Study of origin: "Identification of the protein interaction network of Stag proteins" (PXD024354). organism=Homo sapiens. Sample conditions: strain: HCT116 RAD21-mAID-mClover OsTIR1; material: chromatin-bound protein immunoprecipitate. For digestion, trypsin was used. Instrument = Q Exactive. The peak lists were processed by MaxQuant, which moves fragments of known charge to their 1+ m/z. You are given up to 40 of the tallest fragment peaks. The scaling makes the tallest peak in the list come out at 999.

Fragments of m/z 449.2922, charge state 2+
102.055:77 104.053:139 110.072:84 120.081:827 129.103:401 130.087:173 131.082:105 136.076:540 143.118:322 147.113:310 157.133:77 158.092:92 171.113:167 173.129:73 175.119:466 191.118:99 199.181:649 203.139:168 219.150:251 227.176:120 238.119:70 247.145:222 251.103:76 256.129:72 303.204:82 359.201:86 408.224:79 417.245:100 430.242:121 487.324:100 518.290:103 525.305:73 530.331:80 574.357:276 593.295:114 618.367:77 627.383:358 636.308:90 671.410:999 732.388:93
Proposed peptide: LLPSALGVK
Certainty: 99%
Mods: none | Formula: C42H76N10O11 | Theoretical neutral mass: 896.5695 Da | Precursor error: +0.4 ppm | Backbone bonds with an ion: 5 of 8 | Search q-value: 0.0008 | Precursor neutral mass: 896.570 Da
Ion assignments: 129.103 is y1-H2O, 130.087 is y1-NH3, 147.113 is y1, 199.181 is a2, 227.176 is b2, 238.119 is internal-PSA-H2O, 256.129 is internal-PSA, 303.204 is y3, 487.324 is y5, 525.305 is internal-PSALGV, 574.357 is y6, 671.410 is y7